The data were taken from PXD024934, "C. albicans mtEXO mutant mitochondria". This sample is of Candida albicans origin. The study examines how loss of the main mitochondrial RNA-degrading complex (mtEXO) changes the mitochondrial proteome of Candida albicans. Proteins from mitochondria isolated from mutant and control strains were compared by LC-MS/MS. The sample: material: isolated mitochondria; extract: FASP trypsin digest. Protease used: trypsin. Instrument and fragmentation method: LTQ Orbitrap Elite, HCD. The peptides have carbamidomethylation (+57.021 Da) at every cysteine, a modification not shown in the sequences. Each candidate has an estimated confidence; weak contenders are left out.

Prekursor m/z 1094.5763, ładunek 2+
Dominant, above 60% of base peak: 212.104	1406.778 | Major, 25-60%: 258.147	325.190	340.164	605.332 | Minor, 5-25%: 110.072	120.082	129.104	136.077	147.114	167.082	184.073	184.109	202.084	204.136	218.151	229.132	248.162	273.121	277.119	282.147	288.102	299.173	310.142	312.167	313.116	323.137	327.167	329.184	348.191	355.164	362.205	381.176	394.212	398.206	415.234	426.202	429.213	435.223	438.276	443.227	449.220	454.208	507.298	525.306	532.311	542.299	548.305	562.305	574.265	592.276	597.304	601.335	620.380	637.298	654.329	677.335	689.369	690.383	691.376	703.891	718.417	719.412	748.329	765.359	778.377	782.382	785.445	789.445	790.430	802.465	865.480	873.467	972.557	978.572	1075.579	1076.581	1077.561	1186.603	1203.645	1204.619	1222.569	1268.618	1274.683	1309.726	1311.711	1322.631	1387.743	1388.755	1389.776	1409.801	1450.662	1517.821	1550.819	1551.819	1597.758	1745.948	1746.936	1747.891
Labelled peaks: 147.114 is y1 +K, 204.136 is y2 +G, 348.191 is y4 +GS, 435.223 is y5 +S, 548.305 is y6 +L, 605.332 is y7 +G, 718.417 is y8 +L, 865.480 is y9 +F, 978.572 is y10 +L, 1309.726 is y13 +PSF, 1406.778 is y14 +P, 703.891 is y14++, 1745.948 is y17 +PNQ, 873.467 is y17++, 258.147 is b3 +SGL, 329.184 is b4 +A, 443.227 is b5 +N, 654.329 is b7 +PN, 782.382 is b8 +Q, 129.104 is y1-H2O, 1388.755 is y14-H2O, 1389.776 is y14-NH3, 1517.821 is y15-NH3, 426.202 is b5-NH3, 637.298 is b7-NH3, 765.359 is b8-NH3, 415.234 is a5, 282.147 is int. PPS, 299.173 is int. LAN, 340.164 is int. PNQ, 454.208 is int. NPNQ, 542.299 is int. PPSFL, 689.369 is int. PPSFLF, 120.082 is Imm-F
Rank 1: SGLANPNQPPSFLFLGLSGSGK
Match confidence: near certain
Modifications: none
Formula: C99H154N26O30
Calculated monoisotopic mass: 2187.1324 Da
Error: +2.6 ppm
Matched intensity: 45%
From protein: Chaperone ATPase (HSP104, A0A1D8PTP9)
Protein's organism: Candida albicans
Residues whose order the peaks leave open: S1-L3, P6-N7, P10-F12, G19-S20
Probably co-isolated: GSGAYGVFEVTDDITDICAAK (2+, m/z 1095.02): 202.084 is b3, 218.151 is y2, 273.121 is b4, 449.220 is y4, 562.305 is y5, 592.276 is b7, 677.335 is y6, 778.377 is y7, 1222.569 is y11, 1597.758 is y14